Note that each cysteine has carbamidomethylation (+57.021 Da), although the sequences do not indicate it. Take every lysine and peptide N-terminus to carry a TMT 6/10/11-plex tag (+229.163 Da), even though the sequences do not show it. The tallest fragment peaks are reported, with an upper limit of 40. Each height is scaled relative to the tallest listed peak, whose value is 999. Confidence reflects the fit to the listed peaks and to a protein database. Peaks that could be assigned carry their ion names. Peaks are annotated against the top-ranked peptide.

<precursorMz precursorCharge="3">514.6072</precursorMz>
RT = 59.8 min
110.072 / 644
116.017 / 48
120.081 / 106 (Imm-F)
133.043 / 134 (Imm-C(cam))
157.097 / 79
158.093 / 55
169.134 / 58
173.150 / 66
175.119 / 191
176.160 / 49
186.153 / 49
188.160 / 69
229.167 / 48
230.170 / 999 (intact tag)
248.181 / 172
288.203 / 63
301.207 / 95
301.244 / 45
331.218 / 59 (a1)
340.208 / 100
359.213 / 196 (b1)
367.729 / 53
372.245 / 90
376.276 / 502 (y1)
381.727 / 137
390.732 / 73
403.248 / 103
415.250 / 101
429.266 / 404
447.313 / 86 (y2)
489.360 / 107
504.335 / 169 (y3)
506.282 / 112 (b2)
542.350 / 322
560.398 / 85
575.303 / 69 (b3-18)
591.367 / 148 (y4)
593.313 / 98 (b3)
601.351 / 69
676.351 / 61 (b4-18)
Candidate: EFSTCPSGAK (prob. 0.99)
Modifications: only the fixed ones
Elemental formula: C61[13C]8H110N14[15N]2O21S
Monoisotopic mass: 1540.7961 Da
Explained intensity: 45%
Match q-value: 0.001
Order not shown by the fragments: T4-P6

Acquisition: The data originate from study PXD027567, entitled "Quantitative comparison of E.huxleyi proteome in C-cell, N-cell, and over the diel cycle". The sample was taken from Emiliania huxleyi. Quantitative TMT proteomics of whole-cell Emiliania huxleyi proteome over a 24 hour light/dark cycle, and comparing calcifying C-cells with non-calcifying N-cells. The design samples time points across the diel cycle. Proteolysis was carried out with trypsin. Spectra from Q Exactive HF, fragmentation method HCD.